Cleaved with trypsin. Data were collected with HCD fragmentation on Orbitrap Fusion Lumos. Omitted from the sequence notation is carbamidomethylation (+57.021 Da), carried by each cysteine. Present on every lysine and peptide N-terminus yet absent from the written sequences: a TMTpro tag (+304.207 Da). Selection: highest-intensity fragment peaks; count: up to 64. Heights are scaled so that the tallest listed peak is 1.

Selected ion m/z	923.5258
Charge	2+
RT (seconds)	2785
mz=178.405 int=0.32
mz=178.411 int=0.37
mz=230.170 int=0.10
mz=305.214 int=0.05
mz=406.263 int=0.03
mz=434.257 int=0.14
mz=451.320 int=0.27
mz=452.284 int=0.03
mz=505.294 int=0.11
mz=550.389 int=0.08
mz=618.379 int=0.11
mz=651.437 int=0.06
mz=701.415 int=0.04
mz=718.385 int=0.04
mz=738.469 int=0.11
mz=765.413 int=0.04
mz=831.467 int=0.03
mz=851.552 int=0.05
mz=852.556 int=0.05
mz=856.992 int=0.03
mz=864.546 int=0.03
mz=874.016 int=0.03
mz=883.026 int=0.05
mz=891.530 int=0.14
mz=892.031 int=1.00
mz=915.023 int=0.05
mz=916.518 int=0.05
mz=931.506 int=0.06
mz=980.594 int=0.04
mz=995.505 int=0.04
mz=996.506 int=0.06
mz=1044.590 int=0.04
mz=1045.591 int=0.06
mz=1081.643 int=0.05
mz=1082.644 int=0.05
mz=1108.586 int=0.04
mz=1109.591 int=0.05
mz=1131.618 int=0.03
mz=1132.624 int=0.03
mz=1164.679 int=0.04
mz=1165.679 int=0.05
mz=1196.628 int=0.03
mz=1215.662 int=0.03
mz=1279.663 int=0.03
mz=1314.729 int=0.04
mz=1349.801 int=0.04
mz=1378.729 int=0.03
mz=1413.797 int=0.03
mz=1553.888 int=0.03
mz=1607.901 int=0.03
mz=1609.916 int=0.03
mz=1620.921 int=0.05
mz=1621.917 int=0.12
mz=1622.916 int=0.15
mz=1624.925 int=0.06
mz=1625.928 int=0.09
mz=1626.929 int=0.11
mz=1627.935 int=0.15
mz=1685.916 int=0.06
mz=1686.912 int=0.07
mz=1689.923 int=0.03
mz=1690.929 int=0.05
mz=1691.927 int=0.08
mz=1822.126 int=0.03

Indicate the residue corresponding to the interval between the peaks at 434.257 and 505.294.
With a residue mass of 71.037, alanine (A) matches the gap of 71.037.

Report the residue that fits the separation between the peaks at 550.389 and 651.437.
With a residue mass of 101.048, threonine (T) matches the gap of 101.048.

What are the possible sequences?
- EALM[Oxidation]TELSTVK 0.99

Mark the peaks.
451.320 is y1, 891.530 is prec-64^2+, 434.257 is b1, 738.469 is y4, 618.379 is b3, 505.294 is b2, 550.389 is y2, 651.437 is y3, 931.506 is b6-64, 1082.644 is y7 iso1, 1165.679 is y8-64 iso1, 305.214 is cleaved tag, 852.556 is y5 iso1, 1081.643 is y7, 915.023 is prec-17^2+, 851.552 is y5, 1109.591 is b7 iso1, 1108.586 is b7, 1044.590 is b7-64, 701.415 is b4-64, 995.505 is b6, 765.413 is b4, 1164.679 is y8-64, 980.594 is y6, 406.263 is a1, 1132.624 is b8-64 iso1, 1131.618 is b8-64

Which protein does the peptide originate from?
Early endosome antigen 1 (EEA1, Q15075), residues 849 to 859.

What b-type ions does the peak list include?
b1, b2, b3, b4, b6 and b7.

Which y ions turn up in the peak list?
y1, y2, y3, y4, y5, y6 and y7.